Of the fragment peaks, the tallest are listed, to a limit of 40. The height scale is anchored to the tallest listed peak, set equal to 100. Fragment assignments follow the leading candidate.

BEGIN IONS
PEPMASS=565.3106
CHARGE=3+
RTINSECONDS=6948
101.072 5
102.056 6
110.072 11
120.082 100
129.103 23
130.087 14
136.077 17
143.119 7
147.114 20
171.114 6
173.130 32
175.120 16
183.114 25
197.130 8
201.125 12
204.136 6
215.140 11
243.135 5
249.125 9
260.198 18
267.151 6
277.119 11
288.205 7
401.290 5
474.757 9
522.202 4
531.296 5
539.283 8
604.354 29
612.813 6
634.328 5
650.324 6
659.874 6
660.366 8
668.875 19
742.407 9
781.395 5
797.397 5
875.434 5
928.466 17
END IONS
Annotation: 147.114: y1 | 260.198: y2 | 604.354: y10^2 | 668.875: y11^2 | 742.407: y12^2 | 129.103: y1-H2O | 130.087: y1-NH3 | 659.874: y11-H2O^2 | 660.366: y11-NH3^2 | 183.114: a2 | 215.140: LE-CO internal | 243.135: LE internal | 249.125: FE-CO internal | 277.119: FE internal | 101.072: imm. Q | 102.056: imm. E | 110.072: imm. H | 120.082: imm. F
Potential peptides: {"[Gln->pyro-Glu]-QVFEGQNRIHLEIK": "90%"}
Formula: C76H120N22O22
Theoretical neutral mass: 1692.8948 Da
Matched intensity: 62%
Cleavages seen: 5 of 13
Protein: Protein ERGIC-53 (LMAN1, P49257)
Location: 333-346
Protein's organism: Homo sapiens
Precursor neutral mass: 1692.910 Da
Residues whose order the peaks leave open: Q1-V2, G5-E12

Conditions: The sample was taken from Homo sapiens. Conditions of this sample: method: Q Exactive, LC-MS/MS. Digestion: trypsin. The fragmentation method was HCD.